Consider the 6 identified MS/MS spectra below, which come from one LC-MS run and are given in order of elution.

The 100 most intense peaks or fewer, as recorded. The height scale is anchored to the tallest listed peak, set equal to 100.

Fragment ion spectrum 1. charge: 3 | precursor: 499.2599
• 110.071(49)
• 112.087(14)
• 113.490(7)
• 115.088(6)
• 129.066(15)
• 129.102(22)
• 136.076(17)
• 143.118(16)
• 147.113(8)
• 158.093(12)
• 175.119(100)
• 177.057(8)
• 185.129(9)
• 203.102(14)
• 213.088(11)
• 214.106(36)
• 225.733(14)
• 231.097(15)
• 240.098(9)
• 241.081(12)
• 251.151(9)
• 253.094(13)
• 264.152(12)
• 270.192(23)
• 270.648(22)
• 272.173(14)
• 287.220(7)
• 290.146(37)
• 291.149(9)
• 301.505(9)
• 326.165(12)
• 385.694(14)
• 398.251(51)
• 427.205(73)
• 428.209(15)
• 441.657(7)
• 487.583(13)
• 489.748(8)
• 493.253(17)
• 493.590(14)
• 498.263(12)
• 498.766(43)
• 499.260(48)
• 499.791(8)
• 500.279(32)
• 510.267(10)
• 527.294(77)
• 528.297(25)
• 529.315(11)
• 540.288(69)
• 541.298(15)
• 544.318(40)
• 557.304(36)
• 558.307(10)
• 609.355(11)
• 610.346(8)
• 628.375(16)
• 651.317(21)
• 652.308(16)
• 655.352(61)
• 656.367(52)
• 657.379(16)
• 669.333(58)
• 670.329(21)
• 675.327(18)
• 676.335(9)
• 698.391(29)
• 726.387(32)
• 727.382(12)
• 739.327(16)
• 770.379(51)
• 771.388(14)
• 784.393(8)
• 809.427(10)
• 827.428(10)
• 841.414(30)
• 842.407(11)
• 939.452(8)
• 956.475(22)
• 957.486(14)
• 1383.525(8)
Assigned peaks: y1+ +R = 175.12, y2+ +D = 290.15, y3+ +H = 427.21, y3++ = 214.11, y4+ +L = 540.29, y4++ = 270.65, y5+ +E = 669.33, y6+ +T = 770.38, y6++ = 385.69, y7+ +A = 841.41, b2+ +RL = 270.19, b3+ +Q = 398.25, b4+ +E = 527.29, b4++ = 264.15, b5+ +Q = 655.35, b6+ +A = 726.39, b8+ +TE = 956.48, y1-NH3+ = 158.09, y5-H2O+ = 651.32, y5-NH3+ = 652.31, y5-H2O++ = 326.17, b4-NH3+ = 510.27, b7-H2O+ = 809.43, b8-NH3+ = 939.45, a6+ = 698.39, prec-H2O+++ = 493.25, prec+++ = 499.26, internal-TE-CO = 203.10, internal-TE-H2O = 213.09, internal-TE = 231.10, internal-LH = 251.15, internal-HD = 253.09, immonium H = 110.07, immonium R-NH3 = 112.09, y2+ 13C = 291.15, y3+ 13C = 428.21, prec-H2O+++ 13C = 493.59, b4+ 13C = 528.30, y6+ 13C = 771.39, b8+ 13C = 957.49
Interpretation: RLQEQATELHDR (almost certain, 99%)
Mods: none | Intensity explained: 65% | Neutral mass: 1494.758 Da

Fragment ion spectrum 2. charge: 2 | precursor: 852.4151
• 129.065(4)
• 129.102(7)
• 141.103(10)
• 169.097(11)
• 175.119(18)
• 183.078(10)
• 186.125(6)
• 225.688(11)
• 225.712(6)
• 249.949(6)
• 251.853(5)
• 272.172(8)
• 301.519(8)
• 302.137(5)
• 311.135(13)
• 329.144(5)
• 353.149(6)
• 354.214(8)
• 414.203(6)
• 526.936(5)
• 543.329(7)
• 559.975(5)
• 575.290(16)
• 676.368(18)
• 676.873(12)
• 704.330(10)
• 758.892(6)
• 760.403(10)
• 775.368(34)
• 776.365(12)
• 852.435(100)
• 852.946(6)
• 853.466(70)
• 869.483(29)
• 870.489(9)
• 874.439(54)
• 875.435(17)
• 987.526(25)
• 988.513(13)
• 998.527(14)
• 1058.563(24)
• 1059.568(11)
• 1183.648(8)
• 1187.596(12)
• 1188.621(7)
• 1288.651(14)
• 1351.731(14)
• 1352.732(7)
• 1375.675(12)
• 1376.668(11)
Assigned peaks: y1+ +R = 175.12, y6+ = 575.29, y7+ +E = 704.33, y8+ +A = 775.37, y9+ +V = 874.44, y10+ +I = 987.53, y11+ +A = 1058.56, y12+ +E = 1187.60, y13+ +T = 1288.65, y14+ +S = 1375.68, b3+ +EAQ = 329.14, y4-NH3+ = 414.20, b2-H2O+ = 183.08, b3-H2O+ = 311.14, internal-GA = 129.07, internal-TEA = 302.14, y8+ 13C = 776.37, y9+ 13C = 875.44, y11+ 13C = 1059.57, y14+ 13C = 1376.67
Interpretation: EAQSTEAIVAESGGAQR (almost certain, 99%)
Mods: none | Intensity explained: 42% | Neutral mass: 1702.816 Da

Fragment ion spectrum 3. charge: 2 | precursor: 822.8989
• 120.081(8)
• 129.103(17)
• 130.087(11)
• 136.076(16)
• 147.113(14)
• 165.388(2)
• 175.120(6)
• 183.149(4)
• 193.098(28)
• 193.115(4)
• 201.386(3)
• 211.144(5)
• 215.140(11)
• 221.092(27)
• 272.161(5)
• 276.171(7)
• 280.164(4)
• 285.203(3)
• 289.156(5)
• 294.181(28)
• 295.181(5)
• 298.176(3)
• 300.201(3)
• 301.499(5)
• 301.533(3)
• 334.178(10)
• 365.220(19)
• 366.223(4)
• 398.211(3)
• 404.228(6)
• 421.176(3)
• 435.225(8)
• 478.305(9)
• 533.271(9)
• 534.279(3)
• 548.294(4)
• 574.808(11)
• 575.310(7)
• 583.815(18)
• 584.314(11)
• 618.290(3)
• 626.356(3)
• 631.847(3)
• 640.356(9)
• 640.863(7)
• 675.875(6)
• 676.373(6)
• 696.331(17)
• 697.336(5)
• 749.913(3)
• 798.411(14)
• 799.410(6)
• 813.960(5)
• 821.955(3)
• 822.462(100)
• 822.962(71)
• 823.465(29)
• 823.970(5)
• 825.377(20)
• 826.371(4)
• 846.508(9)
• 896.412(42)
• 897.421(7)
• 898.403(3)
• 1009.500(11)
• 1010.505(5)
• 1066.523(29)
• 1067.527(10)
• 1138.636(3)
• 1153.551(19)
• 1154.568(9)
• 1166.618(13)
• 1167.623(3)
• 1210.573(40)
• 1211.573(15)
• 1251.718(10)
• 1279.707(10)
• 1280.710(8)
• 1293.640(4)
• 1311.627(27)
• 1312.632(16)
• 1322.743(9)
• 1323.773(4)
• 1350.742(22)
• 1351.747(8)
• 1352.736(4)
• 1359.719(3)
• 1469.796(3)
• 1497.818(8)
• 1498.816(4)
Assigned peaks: y1+ +R = 175.12, y2+ +T = 276.17, y3+ +Q = 404.23, y4+ +E = 533.27, y5+ +Y = 696.33, y6+ +E = 825.38, y7+ +A = 896.41, y8+ +L = 1009.50, y9+ +G = 1066.52, y10+ +S = 1153.55, y11+ +G = 1210.57, y12+ +T = 1311.63, b2+ +GY = 221.09, b3+ +L = 334.18, b4+ +T = 435.23, b7-H2O+ = 618.29, a2+ = 193.10, internal-LT = 215.14, internal-LTG = 272.16, internal-YEQ = 421.18, immonium Y = 136.08, y4+ 13C = 534.28, y5+ 13C = 697.34, y7+ 13C = 897.42, y8+ 13C = 1010.51, y9+ 13C = 1067.53, y11+ 13C = 1211.57, y12+ 13C = 1312.63
Interpretation: GYLTGSGLAEYEQTR (almost certain, 99%)
Mods: none | Intensity explained: 39% | Neutral mass: 1643.783 Da

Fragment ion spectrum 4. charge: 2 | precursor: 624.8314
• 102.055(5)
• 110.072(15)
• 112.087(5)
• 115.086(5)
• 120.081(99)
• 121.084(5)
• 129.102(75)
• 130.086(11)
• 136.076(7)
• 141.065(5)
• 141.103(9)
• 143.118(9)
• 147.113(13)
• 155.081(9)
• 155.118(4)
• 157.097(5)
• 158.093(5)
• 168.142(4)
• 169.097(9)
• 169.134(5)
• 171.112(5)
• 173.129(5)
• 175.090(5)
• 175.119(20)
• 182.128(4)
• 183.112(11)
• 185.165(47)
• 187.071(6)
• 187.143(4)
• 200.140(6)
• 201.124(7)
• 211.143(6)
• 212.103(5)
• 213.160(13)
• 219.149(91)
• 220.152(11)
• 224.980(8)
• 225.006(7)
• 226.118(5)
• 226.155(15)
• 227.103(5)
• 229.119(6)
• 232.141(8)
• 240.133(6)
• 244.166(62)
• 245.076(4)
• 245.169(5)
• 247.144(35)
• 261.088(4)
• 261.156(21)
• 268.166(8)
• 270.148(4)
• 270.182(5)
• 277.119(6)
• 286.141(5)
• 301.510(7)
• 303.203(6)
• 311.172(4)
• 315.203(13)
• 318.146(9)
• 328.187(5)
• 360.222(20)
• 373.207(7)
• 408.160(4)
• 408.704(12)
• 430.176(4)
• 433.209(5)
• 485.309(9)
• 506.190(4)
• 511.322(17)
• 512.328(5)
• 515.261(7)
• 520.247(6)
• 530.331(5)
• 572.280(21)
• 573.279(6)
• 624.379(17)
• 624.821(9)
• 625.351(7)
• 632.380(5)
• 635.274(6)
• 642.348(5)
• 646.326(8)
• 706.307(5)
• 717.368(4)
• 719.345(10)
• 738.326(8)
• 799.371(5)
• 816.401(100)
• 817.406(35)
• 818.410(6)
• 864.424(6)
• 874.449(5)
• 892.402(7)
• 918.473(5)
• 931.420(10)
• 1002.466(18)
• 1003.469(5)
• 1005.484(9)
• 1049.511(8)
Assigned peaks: y1+ +K = 147.11, y2+ +P = 244.17, y5+ +PGL = 511.32, y8+ +EFM = 918.47, y9+ +M = 1049.51, b2+ +KA = 200.14, b6+ = 738.33, b8+ +PG = 892.40, b9+ +L = 1005.48, y1-H2O+ = 129.10, y1-NH3+ = 130.09, y2-H2O+ = 226.16, b2-H2O+ = 182.13, b2-NH3+ = 183.11, prec++ = 624.82, internal-PGL = 268.17, internal-MEF = 408.16, immonium E = 102.06, immonium F = 120.08, immonium F 13C = 121.08, y2+ 13C = 245.17, y5+ 13C = 512.33
Interpretation: KAMEFMPGLPK (almost certain, 99%)
Mods: none | Intensity explained: 31% | Source protein: SAM-dependent methyltransferase (OGH68_33730, A0ABY6IJR4) | Protein's organism: Streptomyces peucetius | Neutral mass: 1247.648 Da
Apparently also in the isolation window: FVADPFGGPGER [z=2] - y1+ = 175.12, b2+ = 247.14, b4+ = 433.21, y6+ = 572.28, y7+ = 719.35, y8+ = 816.40, y9+ = 931.42, y10+ = 1002.47

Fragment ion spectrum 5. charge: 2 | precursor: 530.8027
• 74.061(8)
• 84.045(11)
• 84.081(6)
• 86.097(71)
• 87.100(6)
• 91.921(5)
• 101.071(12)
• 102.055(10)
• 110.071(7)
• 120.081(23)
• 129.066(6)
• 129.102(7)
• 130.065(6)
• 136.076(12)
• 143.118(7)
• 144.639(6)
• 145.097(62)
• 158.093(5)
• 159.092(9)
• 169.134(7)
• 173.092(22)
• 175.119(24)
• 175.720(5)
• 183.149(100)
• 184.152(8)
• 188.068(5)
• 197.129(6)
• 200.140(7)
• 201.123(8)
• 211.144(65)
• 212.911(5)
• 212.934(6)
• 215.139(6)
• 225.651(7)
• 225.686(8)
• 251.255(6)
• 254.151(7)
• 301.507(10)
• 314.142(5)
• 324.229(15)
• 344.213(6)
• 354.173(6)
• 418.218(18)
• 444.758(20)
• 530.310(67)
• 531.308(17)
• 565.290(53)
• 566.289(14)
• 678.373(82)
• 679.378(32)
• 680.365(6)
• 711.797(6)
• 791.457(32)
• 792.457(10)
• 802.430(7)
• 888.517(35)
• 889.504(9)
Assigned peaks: y1+ +R = 175.12, y3+ +GW = 418.22, y4+ +F = 565.29, y5+ +L = 678.37, y6+ +L = 791.46, y7+ +P = 888.52, y7++ = 444.76, b2+ +TA = 173.09, y1-NH3+ = 158.09, a1+ = 74.06, a2+ = 145.10, internal-PL-CO = 183.15, internal-PL = 211.14, internal-PLL = 324.23, immonium L/I = 86.10, immonium F = 120.08, immonium W = 159.09, immonium L/I 13C = 87.10, internal-PL-CO 13C = 184.15, y4+ 13C = 566.29, y5+ 13C = 679.38, y6+ 13C = 792.46
Interpretation: TAPLLFGWR (almost certain, 99%)
Mods: none | Intensity explained: 69% | Source protein: GNAT family N-acetyltransferase (OGH68_27920, A0ABY6ID49) | Protein's organism: Streptomyces peucetius | Neutral mass: 1059.591 Da

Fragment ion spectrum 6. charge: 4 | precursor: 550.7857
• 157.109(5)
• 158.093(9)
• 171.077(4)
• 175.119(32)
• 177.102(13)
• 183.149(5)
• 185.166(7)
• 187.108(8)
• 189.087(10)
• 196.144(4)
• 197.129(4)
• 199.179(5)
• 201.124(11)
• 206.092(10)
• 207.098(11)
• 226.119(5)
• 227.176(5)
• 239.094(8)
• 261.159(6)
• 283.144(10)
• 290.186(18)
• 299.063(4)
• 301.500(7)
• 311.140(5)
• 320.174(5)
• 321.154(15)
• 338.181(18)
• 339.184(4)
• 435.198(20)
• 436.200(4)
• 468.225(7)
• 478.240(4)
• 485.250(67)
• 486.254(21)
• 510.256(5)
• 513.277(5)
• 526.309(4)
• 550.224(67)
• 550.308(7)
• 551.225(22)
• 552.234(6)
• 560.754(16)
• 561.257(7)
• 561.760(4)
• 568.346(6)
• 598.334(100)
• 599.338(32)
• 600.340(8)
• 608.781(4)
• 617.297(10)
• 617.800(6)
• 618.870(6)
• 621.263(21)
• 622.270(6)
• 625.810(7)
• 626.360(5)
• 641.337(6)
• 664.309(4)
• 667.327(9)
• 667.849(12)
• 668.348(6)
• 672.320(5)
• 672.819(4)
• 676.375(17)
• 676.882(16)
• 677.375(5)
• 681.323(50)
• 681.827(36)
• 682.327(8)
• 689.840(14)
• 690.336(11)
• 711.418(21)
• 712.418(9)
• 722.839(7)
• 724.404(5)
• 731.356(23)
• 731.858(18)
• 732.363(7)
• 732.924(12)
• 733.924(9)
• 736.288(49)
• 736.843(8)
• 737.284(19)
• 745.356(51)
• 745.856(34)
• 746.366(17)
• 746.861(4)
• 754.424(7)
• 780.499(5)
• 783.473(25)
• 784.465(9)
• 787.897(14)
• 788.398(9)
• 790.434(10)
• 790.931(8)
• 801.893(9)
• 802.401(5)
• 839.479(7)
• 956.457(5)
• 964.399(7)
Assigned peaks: y1+ +R = 175.12, y2+ +Y = 338.18, y3+ +F = 485.25, y4+ +L = 598.33, y5+ +I = 711.42, y6+ +Q = 839.48, y9++ +RLQ = 618.87, y10++ +D = 676.38, y11++ +L = 732.92, y12++ +D = 790.43, b2+ +RY = 320.17, b3+ +D = 435.20, b5+ +DA = 621.26, b6+ +D = 736.29, b8+ +LD = 964.40, b9++ +R = 560.75, b10++ +L = 617.30, b11++ +Q = 681.32, b12++ +Q = 745.36, b13++ +I = 801.89, y1-H2O+ = 157.11, y1-NH3+ = 158.09, y2-NH3+ = 321.15, y3-NH3+ = 468.23, y11-NH3++ = 724.40, b10-NH3++ = 608.78, b11-H2O++ = 672.32, b12-NH3++ = 736.84, internal-IL-CO = 199.18, internal-IL = 227.18, internal-LF = 261.16, internal-FY-CO = 283.14, internal-FY = 311.14, internal-DRLQ = 513.28, internal-RLQQ = 526.31, y2+ 13C = 339.18, b3+ 13C = 436.20, y3+ 13C = 486.25, b9++ 13C = 561.26, b9++ 13C2 = 561.76, y4+ 13C = 599.34, y4+ 13C2 = 600.34, b10++ 13C = 617.80, b5+ 13C = 622.27, b11-H2O++ 13C = 672.82, y10++ 13C = 676.88, b11++ 13C = 681.83, b11++ 13C2 = 682.33, y5+ 13C = 712.42, b12++ 13C = 745.86, y12++ 13C = 790.93, b13++ 13C = 802.40
Interpretation: RYDDADLDRLQQILFYR (almost certain, 99%)
Mods: none | Intensity explained: 62% | Source protein: MerR family transcriptional regulator (OGH68_20370, A0ABY6ICW9) | Protein's organism: Streptomyces peucetius | Neutral mass: 2199.114 Da

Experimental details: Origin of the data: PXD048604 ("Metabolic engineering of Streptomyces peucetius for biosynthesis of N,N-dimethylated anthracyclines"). Derived from Streptomyces peucetius subsp. caesius. The proteins underwent trypsin digestion. Measured on Q Exactive HF (HCD).